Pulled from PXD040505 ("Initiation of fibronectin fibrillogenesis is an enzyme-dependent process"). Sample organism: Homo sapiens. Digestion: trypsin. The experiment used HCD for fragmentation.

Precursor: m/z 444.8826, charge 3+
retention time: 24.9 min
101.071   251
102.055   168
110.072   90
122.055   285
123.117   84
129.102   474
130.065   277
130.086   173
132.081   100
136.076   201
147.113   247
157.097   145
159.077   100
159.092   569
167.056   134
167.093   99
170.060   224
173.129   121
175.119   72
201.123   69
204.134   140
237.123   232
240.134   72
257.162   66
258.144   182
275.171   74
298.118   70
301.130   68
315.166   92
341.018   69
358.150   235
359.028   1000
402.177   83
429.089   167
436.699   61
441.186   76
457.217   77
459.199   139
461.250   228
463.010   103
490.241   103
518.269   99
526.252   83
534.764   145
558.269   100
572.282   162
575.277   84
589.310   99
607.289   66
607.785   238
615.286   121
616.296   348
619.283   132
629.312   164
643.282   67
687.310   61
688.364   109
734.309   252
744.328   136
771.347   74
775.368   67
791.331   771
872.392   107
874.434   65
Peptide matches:
  TYH[+57.0215]VGEQWQK - 0.85
Modifications: carbamidomethylation on H3
Chemical formula: C60H85N17O18
Monoisotopic mass: 1331.6258 Da
Precursor error: +0.1 ppm
Share of listed intensity explained: 47%
Bonds covered: 9 of 9
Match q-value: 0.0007
Protein: Fibronectin (FN1, P02751)
Organism: Homo sapiens
Peaks accounted for:
101.071   251 "imm(Q)"
102.055   168 "imm(E)"
110.072   90 "imm(H)"
122.055   285 "none"
123.117   84 "none"
129.102   474 "y1-H2O"
130.065   277 "none"
130.086   173 "y1-NH3"
132.081   100 "none"
136.076   201 "imm(Y)"
147.113   247 "y1"
157.097   145 "none"
159.077   100 "none"
159.092   569 "imm(W)"
167.056   134 "none"
167.093   99 "none"
170.060   224 "none"
173.129   121 "none"
175.119   72 "none"
201.123   69 "none"
204.134   140 "none"
237.123   232 "a2"
240.134   72 "none"
257.162   66 "y2-H2O"
258.144   182 "y2-NH3"
275.171   74 "y2"
298.118   70 "none"
301.130   68 "none"
315.166   92 "none"
341.018   69 "none"
358.150   235 "none"
359.028   1000 "none"
402.177   83 "none"
429.089   167 "none"
436.699   61 "b7^2"
441.186   76 "b3-H2O"
457.217   77 "int. YH[+57.0215]V"
459.199   139 "b3"
461.250   228 "y3"
463.010   103 "none"
490.241   103 "none"
518.269   99 "none"
526.252   83 "y8-NH3^2"
534.764   145 "y8^2"
558.269   100 "b4"
572.282   162 "y4-NH3"
575.277   84 "none"
589.310   99 "y4"
607.289   66 "y9-H2O^2"
607.785   238 "y9-NH3^2"
615.286   121 "b5"
616.296   348 "y9^2"
619.283   132 "none"
629.312   164 "none"
643.282   67 "none"
687.310   61 "none"
688.364   109 "none"
734.309   252 "none"
744.328   136 "b6"
771.347   74 "none"
775.368   67 "y6"
791.331   771 "none"
872.392   107 "b7"
874.434   65 "y7"